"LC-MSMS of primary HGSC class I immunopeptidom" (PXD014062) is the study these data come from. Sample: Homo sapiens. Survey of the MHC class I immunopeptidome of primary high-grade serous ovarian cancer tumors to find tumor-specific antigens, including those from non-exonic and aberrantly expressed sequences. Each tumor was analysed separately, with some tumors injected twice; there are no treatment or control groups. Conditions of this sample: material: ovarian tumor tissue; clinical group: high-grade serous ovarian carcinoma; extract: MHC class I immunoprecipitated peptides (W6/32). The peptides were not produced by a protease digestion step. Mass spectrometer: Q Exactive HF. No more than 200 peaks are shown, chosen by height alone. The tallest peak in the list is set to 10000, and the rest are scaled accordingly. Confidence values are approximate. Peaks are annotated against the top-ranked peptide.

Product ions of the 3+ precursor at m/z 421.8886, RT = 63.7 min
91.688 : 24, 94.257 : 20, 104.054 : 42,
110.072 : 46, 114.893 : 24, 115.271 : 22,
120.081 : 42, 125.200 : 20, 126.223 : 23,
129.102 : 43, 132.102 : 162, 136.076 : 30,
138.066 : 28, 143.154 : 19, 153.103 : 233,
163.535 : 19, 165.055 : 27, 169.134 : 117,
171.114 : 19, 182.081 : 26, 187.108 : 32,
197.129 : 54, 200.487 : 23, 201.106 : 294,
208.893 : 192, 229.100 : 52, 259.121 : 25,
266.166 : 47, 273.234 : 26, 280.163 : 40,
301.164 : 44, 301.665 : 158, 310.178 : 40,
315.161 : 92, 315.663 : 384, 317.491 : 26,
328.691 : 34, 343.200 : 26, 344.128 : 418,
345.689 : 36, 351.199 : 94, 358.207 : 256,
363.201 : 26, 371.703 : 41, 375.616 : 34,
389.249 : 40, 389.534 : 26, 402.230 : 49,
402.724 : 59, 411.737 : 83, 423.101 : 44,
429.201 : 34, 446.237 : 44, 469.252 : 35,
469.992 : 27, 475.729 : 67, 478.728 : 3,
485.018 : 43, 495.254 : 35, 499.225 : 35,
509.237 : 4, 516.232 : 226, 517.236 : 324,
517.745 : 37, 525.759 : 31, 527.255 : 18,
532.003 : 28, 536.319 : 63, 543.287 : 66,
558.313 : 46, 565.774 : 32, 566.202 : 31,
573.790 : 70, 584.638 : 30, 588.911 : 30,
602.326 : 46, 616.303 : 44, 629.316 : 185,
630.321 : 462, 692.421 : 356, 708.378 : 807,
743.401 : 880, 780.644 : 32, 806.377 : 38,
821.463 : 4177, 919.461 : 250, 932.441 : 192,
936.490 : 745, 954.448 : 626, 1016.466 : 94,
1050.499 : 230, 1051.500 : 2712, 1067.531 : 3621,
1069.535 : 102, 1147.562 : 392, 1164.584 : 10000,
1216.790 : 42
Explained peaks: y1 +L (132.102), y3 +RT (389.249), y4 +F (536.319), y5 +R (692.421), y6 +E (821.463), y7 +D (936.490), y8 +M (1067.531), y9 +P (1164.584), b2 +VP (197.129), y6-18^2 (402.230), y6-17^2 (402.724), y7-17 (919.461), y8-17 (1050.499), y8-17^2 (525.759), y9-17 (1147.562), y9-18^2 (573.790), b7-18^2 (429.201), a2 (169.134), int. PM-28 (201.106), int. PM (229.100), int. PMD (344.128), imm. M (104.054), imm. F (120.081)
Rank 1: VPMDERFRTL 0.99
Modifications: none | Theoretical neutral mass: 1262.6441 Da | Precursor error: -0.1 ppm | Backbone bonds with an ion: 8 of 9 | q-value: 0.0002 | Protein match: Tyrosine-protein phosphatase non-receptor type 14 (PTPN14, Q15678) | Location: 891-900 | Protein's organism: Homo sapiens | Observed mass: 1262.644 Da | Order not shown by the fragments: R8-T9